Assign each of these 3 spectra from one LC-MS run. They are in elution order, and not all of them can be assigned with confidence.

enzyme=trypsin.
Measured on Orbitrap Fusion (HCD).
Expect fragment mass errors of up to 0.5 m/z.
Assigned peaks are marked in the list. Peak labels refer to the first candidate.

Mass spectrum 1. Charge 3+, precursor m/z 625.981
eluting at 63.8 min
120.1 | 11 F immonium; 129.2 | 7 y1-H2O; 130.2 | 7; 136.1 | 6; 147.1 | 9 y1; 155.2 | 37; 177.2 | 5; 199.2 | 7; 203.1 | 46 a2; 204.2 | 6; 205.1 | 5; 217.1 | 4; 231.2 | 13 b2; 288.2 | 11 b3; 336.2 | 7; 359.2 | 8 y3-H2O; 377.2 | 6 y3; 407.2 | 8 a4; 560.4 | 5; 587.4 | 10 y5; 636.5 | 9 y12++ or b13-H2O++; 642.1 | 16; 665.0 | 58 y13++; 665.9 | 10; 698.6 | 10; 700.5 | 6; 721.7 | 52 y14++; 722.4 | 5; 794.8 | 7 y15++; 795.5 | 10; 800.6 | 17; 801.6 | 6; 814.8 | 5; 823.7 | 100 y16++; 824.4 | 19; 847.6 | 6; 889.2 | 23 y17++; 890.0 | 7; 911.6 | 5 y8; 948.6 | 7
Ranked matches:
* VMGFIGGTSDRPAPIS[Formyl]DK | 0.85
* something unlisted | 0.15
Chemical formula: C81H130N22O27S; Intensity explained: 64%

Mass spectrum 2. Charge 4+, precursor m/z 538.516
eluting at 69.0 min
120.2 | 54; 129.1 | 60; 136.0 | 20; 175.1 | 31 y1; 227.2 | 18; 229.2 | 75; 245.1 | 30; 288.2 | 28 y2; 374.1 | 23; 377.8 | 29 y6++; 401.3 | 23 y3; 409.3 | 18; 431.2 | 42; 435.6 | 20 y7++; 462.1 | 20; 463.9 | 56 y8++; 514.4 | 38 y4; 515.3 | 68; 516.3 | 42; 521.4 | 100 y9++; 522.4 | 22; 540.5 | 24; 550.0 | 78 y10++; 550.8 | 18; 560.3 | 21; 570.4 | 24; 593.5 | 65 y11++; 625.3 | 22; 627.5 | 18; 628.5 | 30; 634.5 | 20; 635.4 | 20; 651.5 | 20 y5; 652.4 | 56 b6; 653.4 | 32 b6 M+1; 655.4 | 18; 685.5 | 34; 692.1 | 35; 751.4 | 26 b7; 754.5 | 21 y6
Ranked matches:
* WGHSAIVNTSGN[+0.9840]GDCHIILR | 0.85
* something unlisted | 0.15

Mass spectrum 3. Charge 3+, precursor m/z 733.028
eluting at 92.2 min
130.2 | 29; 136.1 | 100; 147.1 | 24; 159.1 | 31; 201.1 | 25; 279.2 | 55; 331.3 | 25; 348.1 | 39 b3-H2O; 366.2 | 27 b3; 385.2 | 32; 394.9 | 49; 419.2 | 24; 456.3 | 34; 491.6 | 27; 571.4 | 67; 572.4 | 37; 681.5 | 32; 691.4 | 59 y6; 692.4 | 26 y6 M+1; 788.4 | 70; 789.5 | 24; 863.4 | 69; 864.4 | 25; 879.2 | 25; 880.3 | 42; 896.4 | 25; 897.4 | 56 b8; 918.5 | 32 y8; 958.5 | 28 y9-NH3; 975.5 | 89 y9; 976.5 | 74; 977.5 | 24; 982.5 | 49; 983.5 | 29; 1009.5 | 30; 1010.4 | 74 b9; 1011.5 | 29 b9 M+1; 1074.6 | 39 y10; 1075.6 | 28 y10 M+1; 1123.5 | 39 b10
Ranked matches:
* HNNQ[Deamidated]GESELIVGNLTLNMGR | 0.40
* HN[Deamidated]NQGESELIVGNLTLNMGR | 0.35
* HNN[Deamidated]QGESELIVGNLTLNMGR | 0.20